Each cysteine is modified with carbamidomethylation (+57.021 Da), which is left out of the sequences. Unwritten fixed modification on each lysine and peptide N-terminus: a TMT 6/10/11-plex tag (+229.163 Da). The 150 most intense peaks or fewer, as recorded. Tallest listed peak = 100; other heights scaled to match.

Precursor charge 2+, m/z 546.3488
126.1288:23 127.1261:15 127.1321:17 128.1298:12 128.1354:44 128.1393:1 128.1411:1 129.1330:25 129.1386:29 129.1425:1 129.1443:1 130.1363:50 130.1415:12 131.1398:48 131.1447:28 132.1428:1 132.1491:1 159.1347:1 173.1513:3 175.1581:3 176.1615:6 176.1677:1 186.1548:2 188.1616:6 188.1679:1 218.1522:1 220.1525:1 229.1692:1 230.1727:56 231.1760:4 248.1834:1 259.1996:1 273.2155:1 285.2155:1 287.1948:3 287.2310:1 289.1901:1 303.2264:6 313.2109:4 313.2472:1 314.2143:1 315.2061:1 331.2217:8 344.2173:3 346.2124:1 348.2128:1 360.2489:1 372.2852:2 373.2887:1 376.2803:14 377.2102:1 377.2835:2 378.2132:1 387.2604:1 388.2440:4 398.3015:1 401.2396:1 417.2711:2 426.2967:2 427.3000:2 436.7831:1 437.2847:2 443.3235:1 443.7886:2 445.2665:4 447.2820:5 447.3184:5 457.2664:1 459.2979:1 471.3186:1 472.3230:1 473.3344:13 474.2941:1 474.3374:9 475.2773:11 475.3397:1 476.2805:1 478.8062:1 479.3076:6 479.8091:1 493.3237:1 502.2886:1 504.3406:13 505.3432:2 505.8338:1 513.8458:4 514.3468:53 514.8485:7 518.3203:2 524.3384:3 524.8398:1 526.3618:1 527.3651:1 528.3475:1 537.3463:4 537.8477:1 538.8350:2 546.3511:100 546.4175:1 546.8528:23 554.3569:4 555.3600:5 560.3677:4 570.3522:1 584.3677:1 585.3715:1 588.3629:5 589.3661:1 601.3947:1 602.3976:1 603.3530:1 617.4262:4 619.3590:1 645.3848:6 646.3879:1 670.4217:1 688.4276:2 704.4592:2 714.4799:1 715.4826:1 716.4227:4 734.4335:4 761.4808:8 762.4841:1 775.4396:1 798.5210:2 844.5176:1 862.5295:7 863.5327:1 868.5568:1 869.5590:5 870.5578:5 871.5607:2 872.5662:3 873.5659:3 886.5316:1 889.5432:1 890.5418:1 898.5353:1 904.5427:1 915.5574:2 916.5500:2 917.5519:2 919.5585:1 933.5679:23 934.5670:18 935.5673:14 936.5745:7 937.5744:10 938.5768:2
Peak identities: y1 +K (376.2803); y2 +A (447.3184); y3 +G (504.3406); y4 +L (617.4262); y5 +S (704.4592); y6 +G (761.4808); b1 +T (331.2217); b2 +G (388.2440); b3 +S (475.2773); b4 +L (588.3629); b5 +G (645.3848); b6 +A (716.4227); y5-NH3++ (344.2173); b3-H2O (457.2664); b4-H2O (570.3522); a1 (303.2264); a2 (360.2489); a3 (447.2820); a4 (560.3677); a6 (688.4276); precursor-H2O++ (537.3463); precursor++ (546.3511); tag ion (230.1727); reporter (126.1288); reporter (127.1261); reporter (127.1321); reporter (128.1298); reporter (128.1354); reporter (128.1393); reporter (128.1411); reporter (129.1330); reporter (129.1386); reporter (129.1425); reporter (129.1443); reporter (130.1363); reporter (130.1415); reporter (131.1398); reporter (131.1447); reporter isotope (132.1428); reporter isotope (132.1491); tag ion isotope (231.1760); y1 isotope (377.2835); b3 isotope (476.2805); y3 isotope (505.3432); precursor-H2O++ isotope (537.8477); precursor++ isotope (546.8528); b4 isotope (589.3661); b5 isotope (646.3879); y6 isotope (762.4841)
Rank 1: TGSLGAK
Estimated confidence: secure, 99%
Modifications: only the fixed ones
Formula: C42[13C]8H88N10[15N]2O14
Mass error: +7.2 ppm
Bonds covered: 6 of 6
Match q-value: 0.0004
Precursor neutral mass: 1090.683 Da
Residues whose order the peaks leave open: none

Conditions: Taxon: Desulfitobacterium hafniense DCB-2. Sample conditions: strain: DCB-2; material: cells; extract: OFF-Gel peptide fraction; fraction: 12. The protease used was trypsin. Fragment spectra were generated by HCD and measured on Orbitrap Fusion Lumos.